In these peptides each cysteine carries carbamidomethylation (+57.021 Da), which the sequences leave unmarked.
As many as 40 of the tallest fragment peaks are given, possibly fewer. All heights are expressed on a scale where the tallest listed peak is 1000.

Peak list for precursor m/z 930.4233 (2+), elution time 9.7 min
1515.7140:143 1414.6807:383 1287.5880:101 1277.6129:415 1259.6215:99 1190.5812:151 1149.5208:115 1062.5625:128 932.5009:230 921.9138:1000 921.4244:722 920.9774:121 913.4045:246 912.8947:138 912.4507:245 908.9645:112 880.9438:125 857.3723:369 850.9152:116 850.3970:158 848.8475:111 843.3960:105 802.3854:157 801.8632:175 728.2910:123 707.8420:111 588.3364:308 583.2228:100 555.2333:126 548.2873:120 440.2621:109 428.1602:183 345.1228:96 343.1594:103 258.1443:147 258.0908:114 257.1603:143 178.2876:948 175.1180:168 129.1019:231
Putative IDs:
1) CPSTHSEELRDCIQK | 0.99
Modified residues: only the fixed ones
Molecular formula: C74H122N24O28S2
Precursor mass error: +1.0 ppm
Explained intensity: 62%
Protein: Glutamate--cysteine ligase regulatory subunit (Gclm, O09172)
Protein positions: 35-49
Matched peaks: 548.29: y4, 932.50: y7, 1190.58: y9, 1277.61: y10, 1414.68: y11, 707.84: y11 2+, 1515.71: y12, 850.40: y14 2+, 258.09: b2, 345.12: b3, 583.22: b5, 857.37: b14 2+, 129.10: y1-H2O, 257.16: y2-H2O, 258.14: y2-NH3, 802.39: y6-NH3, 1259.62: y10-H2O, 428.16: b4-H2O, 728.29: b12-NH3 2+, 848.85: b14-NH3 2+, 555.23: a5, 921.42: prec-H2O 2+, 921.91: prec-NH3 2+

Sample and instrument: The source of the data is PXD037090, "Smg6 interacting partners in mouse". This one is from Mus musculus. Recorded for this sample: material: chromatoid body from testis; genotype: Smg6 germ-cell conditional knockout (Ngn3-Cre); extract: DDX4 immunoprecipitation (chromatoid body isolation). Enzymatic digestion was performed using trypsin. Fragment spectra were generated by HCD and measured on LTQ Orbitrap Elite.